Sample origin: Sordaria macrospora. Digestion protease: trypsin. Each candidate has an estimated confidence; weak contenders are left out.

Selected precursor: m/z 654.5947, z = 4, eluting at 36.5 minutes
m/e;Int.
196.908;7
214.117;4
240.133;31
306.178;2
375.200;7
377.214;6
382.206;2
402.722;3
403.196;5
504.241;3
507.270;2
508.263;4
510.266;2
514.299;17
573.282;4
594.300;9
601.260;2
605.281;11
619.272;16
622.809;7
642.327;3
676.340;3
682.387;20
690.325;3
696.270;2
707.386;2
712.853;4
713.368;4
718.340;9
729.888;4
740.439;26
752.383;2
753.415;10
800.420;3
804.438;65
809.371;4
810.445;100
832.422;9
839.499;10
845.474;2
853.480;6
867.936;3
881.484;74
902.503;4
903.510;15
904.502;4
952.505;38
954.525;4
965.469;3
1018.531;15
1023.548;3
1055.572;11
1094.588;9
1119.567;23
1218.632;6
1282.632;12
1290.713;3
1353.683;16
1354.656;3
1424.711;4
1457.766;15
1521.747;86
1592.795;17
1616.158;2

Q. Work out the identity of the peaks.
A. {"y4": 507.270, "y5 +S": 594.300, "y6 +I": 707.386, "y7 +P": 804.438, "y7^2+": 402.722, "y8 +V": 903.510, "y9 +D": 1018.531, "y10 +T": 1119.567, "y11 +Y": 1282.632, "y12 +A": 1353.683, "y13 +A": 1424.711, "y13^2+": 712.853, "y14 +P": 1521.747, "y15 +A": 1592.795, "y16^2+ +A": 832.422, "y17^2+ +A": 867.936, "b6": 514.299, "b7^2+ +P": 306.178, "b8 +A": 682.387, "b9 +A": 753.415, "b9^2+": 377.214, "b10 +G": 810.445, "b11 +A": 881.484, "b12 +A": 952.505, "b13 +A": 1023.548, "b14 +A": 1094.588, "y7-CH4SO": 740.439, "y8-CH4SO": 839.499, "y9-CH4SO": 954.525, "y10-CH4SO": 1055.572, "y14-CH4SO": 1457.766, "y14-H2O^2+": 752.383, "y16-CH4SO^2+": 800.420, "a11": 853.480, "internal AAA": 214.117, "internal APA": 240.133, "internal PAAY": 403.196, "internal PAAYT": 504.241, "internal PAAYTD": 619.272}

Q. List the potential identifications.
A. KAVSGAPAAGAAAAPAAYTDVPISGM[+15.9949]RK
Match probability: 99%

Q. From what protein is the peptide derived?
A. Acetyltransferase component of pyruvate dehydrogenase complex (SMACR_09047, A0A8S8ZK53), residues 212 to 239.

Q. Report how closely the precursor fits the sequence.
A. The theoretical value, m/z 654.5957, yields a relative error of -1.5 ppm.